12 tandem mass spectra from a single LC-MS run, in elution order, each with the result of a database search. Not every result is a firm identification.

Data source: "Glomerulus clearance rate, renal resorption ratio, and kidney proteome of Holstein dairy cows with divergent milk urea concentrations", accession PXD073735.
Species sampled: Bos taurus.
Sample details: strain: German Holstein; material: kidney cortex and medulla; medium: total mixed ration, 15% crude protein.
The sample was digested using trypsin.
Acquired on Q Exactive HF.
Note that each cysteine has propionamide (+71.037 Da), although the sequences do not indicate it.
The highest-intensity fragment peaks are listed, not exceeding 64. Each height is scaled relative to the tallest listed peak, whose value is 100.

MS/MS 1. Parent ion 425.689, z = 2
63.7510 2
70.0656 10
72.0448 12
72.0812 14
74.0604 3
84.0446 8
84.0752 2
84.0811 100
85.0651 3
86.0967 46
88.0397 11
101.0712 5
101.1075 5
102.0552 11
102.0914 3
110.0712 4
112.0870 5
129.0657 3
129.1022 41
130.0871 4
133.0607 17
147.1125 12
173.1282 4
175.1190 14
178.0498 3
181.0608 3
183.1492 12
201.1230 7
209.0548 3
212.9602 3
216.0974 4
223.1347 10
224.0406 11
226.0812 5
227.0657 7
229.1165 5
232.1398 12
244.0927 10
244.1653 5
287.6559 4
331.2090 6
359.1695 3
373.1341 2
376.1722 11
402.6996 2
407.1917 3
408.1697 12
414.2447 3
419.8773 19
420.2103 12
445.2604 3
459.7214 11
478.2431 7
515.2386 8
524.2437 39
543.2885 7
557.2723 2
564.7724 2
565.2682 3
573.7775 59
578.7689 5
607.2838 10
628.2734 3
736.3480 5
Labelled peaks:
175.12: y1+
232.14: y2+
331.21: y3+
478.24: y4+
607.28: y5+
244.09: b2+
373.13: b3+
414.24: y4-CH4SO+
543.29: y5-CH4SO+
359.17: y6-H2O++
226.08: b2-H2O+
227.07: b2-NH3+
88.04: a1+
216.10: a2+
72.08: imm(V)
84.04: imm(E-H2O)
101.07: imm(Q)
102.06: imm(E)
112.09: imm(R-NH3)
Suggested sequence: DQEM[+15.9949]VGR
Confidence in the match: almost certain, 99%
Modified residues: oxidation on M4; Theoretical neutral mass: 849.3651 Da; Intensity explained: 21%; Protein match: N-acetylgalactosamine-6-sulfatase (GALNS, A0AAA9U1E9); Stretches of unproven order: D1-Q2

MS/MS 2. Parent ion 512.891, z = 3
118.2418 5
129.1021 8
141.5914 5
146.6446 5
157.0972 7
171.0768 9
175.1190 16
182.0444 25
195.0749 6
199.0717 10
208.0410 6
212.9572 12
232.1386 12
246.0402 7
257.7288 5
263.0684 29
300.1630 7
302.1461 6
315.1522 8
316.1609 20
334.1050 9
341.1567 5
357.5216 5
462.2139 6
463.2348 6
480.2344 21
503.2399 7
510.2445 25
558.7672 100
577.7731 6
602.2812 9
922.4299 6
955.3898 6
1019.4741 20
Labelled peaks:
175.12: y1+
922.43: y8+
1019.47: y9+
510.24: y9++
558.77: y10++
602.28: y11++
263.07: b2+
334.11: b3+
199.07: b2-CH4SO+
Suggested sequence: DM[+15.9949]ASPPSDSNESKR
Confidence in the match: highly likely, 90%
Modified residues: oxidation on M2; Theoretical neutral mass: 1535.6522 Da; Intensity explained: 51%; Protein match: SEC23-interacting protein (SEC23IP, A0AAA9TNE8); Stretches of unproven order: D1-M2, S7-K13

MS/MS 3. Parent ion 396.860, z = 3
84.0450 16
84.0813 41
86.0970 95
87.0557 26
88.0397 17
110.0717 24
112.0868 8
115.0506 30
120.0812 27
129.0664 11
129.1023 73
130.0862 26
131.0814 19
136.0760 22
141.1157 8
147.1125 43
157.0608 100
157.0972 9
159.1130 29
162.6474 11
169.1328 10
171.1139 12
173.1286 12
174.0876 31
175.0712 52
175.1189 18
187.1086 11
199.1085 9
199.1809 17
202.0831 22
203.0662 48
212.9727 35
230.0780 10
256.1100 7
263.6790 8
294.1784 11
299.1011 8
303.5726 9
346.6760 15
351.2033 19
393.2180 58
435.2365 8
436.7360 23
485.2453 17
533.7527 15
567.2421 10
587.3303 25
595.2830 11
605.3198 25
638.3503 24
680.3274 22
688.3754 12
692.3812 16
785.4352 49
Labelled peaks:
147.11: y1+
294.18: y2+
351.20: y3+
587.33: y5+
688.38: y6+
785.44: y7+
393.22: y7++
436.74: y8++
203.07: b2+
129.10: y1-H2O+
130.09: y1-NH3+
485.25: y9-NH3++
299.10: b3-H2O+
175.07: a2+
435.24: internal-PTHV
84.08: imm(K-NH3)
87.06: imm(N)
88.04: imm(D)
110.07: imm(H)
120.08: imm(F)
Suggested sequence: SDNSPTHVGFK
Confidence in the match: almost certain, 99%
Modified residues: none; Theoretical neutral mass: 1187.5571 Da; Intensity explained: 46%; Protein match: Cubilin (CUBN, F1MKV7); Stretches of unproven order: S1-D2, H7-V8

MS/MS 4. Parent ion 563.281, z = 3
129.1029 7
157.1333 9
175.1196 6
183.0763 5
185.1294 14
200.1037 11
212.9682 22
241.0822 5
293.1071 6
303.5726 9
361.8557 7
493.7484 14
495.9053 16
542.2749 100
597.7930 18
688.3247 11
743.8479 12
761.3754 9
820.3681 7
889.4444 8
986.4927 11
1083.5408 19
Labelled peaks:
761.38: y6+
889.44: y7+
986.49: y8+
493.75: y8++
1083.54: y9+
542.27: y9++
688.32: y11++
185.13: b2+
597.79: y10-H2O++
743.85: y12-NH3++
157.13: a2+
200.10: internal-AQ
Suggested sequence: LAQYEPPQEEKRAE
Confidence in the match: highly likely, 90%
Modified residues: none; Theoretical neutral mass: 1686.8213 Da; Intensity explained: 72%; Protein match: c-Myc-binding protein (MYCBP, Q2TBP7); Stretches of unproven order: L1-A2, Y4-E5, E9-E14

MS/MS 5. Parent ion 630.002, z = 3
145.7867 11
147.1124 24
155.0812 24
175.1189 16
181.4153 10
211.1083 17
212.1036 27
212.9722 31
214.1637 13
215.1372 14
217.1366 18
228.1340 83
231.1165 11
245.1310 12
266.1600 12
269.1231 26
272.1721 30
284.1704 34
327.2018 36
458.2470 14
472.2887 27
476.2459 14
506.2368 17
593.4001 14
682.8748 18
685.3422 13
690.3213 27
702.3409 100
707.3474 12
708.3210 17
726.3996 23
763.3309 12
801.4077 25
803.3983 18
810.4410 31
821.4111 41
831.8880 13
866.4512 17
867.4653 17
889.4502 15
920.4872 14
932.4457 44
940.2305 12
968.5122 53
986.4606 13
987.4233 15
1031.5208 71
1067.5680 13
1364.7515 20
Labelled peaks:
147.11: y1+
284.17: y2+
968.51: y8+
1067.57: y9+
1364.75: y12+
682.87: y12++
726.40: y13++
810.44: y15++
867.47: y17++
155.08: b2+
212.10: b3+
269.12: b4+
708.32: b9+
821.41: b10+
920.49: b11+
266.16: y2-H2O+
476.25: y8-NH3++
506.24: b7-H2O+
690.32: b9-H2O+
803.40: b10-H2O+
Suggested sequence: GPGGPASPSLVSQEQLVHK
Confidence in the match: almost certain, 99%
Modified residues: none; Theoretical neutral mass: 1886.9850 Da; Intensity explained: 40%; Protein match: Glycerol-3-phosphate acyltransferase 1, mitochondrial (GPAM, Q5GJ77); Stretches of unproven order: G1-P2, P5-A6, P8-S9, S12-V17

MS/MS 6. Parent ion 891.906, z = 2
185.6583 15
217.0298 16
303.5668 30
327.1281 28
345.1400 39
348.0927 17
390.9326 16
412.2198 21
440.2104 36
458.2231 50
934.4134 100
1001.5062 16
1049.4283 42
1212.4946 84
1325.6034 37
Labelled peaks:
934.41: y9+
1049.43: y10+
1212.49: y11+
1325.60: y12+
345.14: b3+
458.22: b4+
327.13: b3-H2O+
440.21: b4-H2O+
Suggested sequence: ETNLLYDPDESASSNK
Confidence in the match: highly likely, 90%
Modified residues: none; Theoretical neutral mass: 1781.7956 Da; Intensity explained: 76%; Protein match: Glutamyl aminopeptidase (ENPEP, Q32LQ0); Stretches of unproven order: E1-N3, P8-K16

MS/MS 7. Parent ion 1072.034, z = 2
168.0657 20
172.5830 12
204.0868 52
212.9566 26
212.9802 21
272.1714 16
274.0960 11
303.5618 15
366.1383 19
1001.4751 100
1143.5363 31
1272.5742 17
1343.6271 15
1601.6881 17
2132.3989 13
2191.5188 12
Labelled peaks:
1001.48: y11+
1143.54: y13+
1272.57: y14+
1343.63: y15+
1601.69: y17+
Suggested sequence: LTTIIEEAEAAPSQGGGASGQR
Confidence in the match: about even, 60%

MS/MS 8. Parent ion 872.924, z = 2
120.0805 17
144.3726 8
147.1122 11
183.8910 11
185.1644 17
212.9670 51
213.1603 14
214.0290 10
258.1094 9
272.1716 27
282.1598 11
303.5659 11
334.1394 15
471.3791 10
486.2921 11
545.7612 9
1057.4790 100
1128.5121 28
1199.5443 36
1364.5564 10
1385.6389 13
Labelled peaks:
272.17: y2+
1057.48: y9+
1128.51: y10+
1199.54: y11+
1385.64: y13+
213.16: b2+
185.16: a2+
258.11: internal-GEA
334.14: internal-FGE
120.08: imm(F)
Suggested sequence: VLFGEAAPLEDDSEPR
Confidence in the match: highly likely, 90%
Modified residues: none; Theoretical neutral mass: 1743.8315 Da; Intensity explained: 64%; Protein match: Huntingtin (HTT, E1B8E7); Stretches of unproven order: V1-L2, G4-E5, P8-E14, P15-R16

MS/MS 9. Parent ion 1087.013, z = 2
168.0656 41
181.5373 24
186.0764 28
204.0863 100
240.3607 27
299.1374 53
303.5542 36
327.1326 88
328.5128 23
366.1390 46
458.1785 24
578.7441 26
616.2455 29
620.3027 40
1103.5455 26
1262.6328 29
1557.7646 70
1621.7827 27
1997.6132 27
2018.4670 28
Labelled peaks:
620.30: y6+
1557.76: y14+
327.13: b2+
458.18: b3+
616.25: b5+
299.14: a2+
Suggested sequence: YYMASPDLEIQEINASNSK
Confidence in the match: about even, 60%

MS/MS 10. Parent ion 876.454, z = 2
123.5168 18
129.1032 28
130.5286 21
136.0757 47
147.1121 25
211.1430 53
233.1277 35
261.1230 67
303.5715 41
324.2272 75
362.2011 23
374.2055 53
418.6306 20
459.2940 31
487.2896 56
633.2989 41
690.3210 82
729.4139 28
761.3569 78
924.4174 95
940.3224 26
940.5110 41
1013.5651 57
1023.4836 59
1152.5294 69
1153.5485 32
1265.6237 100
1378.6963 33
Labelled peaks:
147.11: y1+
362.20: y3+
633.30: y5+
690.32: y6+
761.36: y7+
924.42: y8+
1023.48: y9+
1152.53: y10+
1265.62: y11+
1378.70: y12+
261.12: b2+
374.21: b3+
487.29: b4+
729.41: b6+
129.10: y1-H2O+
233.13: a2+
459.29: a4+
211.14: internal-PL
324.23: internal-PLL
136.08: imm(Y)
Suggested sequence: YPLLLEVYAGPCSQK
Confidence in the match: almost certain, 99%
Modified residues: only the fixed ones; Theoretical neutral mass: 1750.8964 Da; Intensity explained: 81%; Protein match: Dipeptidyl peptidase 4 (DPP4, P81425); Stretches of unproven order: Y1-P2, P11-C12, S13-Q14

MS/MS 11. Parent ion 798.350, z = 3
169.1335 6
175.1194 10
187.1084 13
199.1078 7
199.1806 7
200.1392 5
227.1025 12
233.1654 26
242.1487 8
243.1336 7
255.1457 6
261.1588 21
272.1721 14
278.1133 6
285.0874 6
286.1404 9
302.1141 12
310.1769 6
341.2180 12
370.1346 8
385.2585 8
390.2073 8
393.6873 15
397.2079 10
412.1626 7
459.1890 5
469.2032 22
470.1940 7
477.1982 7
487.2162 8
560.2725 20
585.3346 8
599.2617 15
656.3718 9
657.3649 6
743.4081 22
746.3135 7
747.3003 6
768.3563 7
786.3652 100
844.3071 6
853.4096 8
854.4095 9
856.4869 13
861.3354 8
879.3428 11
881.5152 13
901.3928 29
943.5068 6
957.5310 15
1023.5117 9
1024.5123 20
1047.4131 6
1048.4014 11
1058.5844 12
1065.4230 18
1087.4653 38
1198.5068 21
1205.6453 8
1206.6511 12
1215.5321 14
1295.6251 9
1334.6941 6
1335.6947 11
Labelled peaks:
310.18: y2+
397.21: y3+
199.11: y3++
560.27: y4+
786.37: y6+
393.69: y6++
901.39: y7+
1087.47: y8+
1215.53: y9+
487.22: b5+
879.34: b8+
1065.42: b9+
768.36: y6-H2O+
1198.51: y9-NH3+
599.26: y9-H2O++
370.13: b4-H2O+
469.20: b5-H2O+
470.19: b5-NH3+
746.31: b7-H2O+
747.30: b7-NH3+
861.34: b8-H2O+
1047.41: b9-H2O+
1048.40: b9-NH3+
227.10: internal-PE
242.15: internal-IQ
278.11: internal-NY
302.11: internal-DW
477.20: internal-PEYS
Suggested sequence: EGSNVNYDWIQWDPEYSYK
Confidence in the match: almost certain, 99%
Modified residues: none; Theoretical neutral mass: 2392.0284 Da; Intensity explained: 54%; Stretches of unproven order: E1-V5, N6-D8, P14-E15, Y18-K19
Further peaks fit a co-eluting peptide: FLEFTTLSAAELPR/2 at m/z 797.93, with y1+ 175.12, b2+ 261.16, y2+ 272.17, y3+ 385.26, y5+ 585.33, y6+ 656.37, y7+ 743.41, y8+ 856.49, y9+ 957.53, y10+ 1058.58, y11+ 1205.65, y12+ 1334.69

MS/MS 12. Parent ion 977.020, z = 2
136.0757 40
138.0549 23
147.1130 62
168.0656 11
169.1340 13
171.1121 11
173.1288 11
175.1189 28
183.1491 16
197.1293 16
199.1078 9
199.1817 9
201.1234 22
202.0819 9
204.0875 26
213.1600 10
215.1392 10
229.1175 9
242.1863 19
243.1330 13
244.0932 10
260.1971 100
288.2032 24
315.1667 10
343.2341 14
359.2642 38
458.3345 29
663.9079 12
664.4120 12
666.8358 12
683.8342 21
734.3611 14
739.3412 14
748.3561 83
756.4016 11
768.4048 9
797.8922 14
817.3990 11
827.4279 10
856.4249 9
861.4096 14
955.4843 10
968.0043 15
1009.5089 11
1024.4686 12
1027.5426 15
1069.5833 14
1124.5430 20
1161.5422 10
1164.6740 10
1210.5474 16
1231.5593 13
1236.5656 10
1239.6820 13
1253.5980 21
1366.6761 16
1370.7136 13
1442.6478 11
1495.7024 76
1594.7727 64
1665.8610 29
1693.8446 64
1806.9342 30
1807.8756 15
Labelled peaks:
147.11: y1+
260.20: y2+
359.26: y3+
458.33: y4+
663.91: y11++
1009.51: b8+
1124.54: b9+
1253.60: b10+
1366.68: b11+
683.83: b11++
1495.70: b12+
748.36: b12++
1594.77: b13+
797.89: b13++
1693.84: b14+
1806.93: b15+
242.19: y2-H2O+
1236.57: b10-NH3+
739.34: b12-H2O++
1665.86: a14+
968.00: p-H2O++
201.12: internal-DI-CO
202.08: internal-SN
213.16: internal-VL
215.14: internal-EL-CO
229.12: internal-DI
243.13: internal-EL
136.08: imm(Y)
664.41: y11++ iso1
Suggested sequence: YSNFDILRDELEVVLK
Confidence in the match: almost certain, 99%
Modified residues: none; Theoretical neutral mass: 1952.0255 Da; Intensity explained: 65%; Protein match: Neprilysin (MME, E1BPL8); Stretches of unproven order: Y1-D5, I6-R8